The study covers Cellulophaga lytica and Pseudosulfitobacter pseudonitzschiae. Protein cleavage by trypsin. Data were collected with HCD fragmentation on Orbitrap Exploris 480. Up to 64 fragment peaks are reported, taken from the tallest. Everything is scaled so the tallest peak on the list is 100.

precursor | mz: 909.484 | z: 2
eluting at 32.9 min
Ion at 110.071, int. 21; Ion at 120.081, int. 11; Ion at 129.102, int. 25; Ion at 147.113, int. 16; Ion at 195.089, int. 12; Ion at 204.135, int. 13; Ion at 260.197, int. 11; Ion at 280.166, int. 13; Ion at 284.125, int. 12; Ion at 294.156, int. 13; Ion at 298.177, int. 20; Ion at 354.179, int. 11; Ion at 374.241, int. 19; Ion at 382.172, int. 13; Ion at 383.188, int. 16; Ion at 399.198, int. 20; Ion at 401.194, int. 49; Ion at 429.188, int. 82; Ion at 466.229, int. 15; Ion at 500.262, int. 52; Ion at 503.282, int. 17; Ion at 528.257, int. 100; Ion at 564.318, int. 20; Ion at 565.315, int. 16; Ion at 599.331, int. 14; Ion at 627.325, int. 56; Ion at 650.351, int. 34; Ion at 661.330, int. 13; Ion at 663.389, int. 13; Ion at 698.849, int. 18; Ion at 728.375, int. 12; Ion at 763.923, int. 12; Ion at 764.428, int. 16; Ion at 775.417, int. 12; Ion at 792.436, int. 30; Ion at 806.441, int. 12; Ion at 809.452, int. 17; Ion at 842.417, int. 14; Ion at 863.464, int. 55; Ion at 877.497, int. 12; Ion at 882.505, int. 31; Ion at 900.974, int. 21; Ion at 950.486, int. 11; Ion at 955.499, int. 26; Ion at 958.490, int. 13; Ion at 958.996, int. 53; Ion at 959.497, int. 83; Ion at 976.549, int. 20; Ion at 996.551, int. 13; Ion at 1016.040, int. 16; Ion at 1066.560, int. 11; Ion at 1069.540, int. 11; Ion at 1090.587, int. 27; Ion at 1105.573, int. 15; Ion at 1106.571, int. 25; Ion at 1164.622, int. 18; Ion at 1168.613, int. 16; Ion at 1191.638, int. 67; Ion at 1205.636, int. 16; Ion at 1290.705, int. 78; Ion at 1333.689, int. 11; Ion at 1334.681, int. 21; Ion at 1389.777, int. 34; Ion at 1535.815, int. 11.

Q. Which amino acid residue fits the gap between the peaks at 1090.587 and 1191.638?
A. Between the peaks lies a gap of 101.051, matching threonine (T), for which the residue mass is 101.048.

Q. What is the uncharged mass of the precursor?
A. The value is 1816.953 Da, the product of (m/z − 1.00728) and 2.

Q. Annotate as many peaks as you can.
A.
m/z 147.113: y1+
m/z 260.197: y2+
m/z 374.241: y3+
m/z 503.282: y4+
m/z 650.351: y5+
m/z 806.441: y7+
m/z 863.464: y8+
m/z 976.549: y9+
m/z 1090.587: y10+
m/z 1191.638: y11+
m/z 1290.705: y12+
m/z 1389.777: y13+
m/z 763.923: y14++
m/z 792.436: y15++
m/z 429.188: b4+
m/z 528.257: b5+
m/z 627.325: b6+
m/z 728.375: b7+
m/z 842.417: b8+
m/z 955.499: b9+
m/z 1069.540: b11+
m/z 1168.613: b12+
m/z 129.102: y1-H2O+
m/z 401.194: a4+
m/z 500.262: a5+
m/z 599.331: a6+
m/z 900.974: prec-NH3++
m/z 195.089: int. GH
m/z 294.156: int. GHV
m/z 110.071: imm(H)
m/z 120.081: imm(F)
m/z 764.428: y14++ M+1

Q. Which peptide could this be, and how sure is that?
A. YAGHVVTNIGGVFENLK
Confidence: 99%
Apparently also in the isolation window: IGNNPVTIPEGVTVEVNDNVVTMKGK, 3+, precursor 908.82. Ions: y2+ 204.135, b4+ 399.198, y5+ 564.318, y6+ 663.389, b8+ 809.452, y10+ 1105.573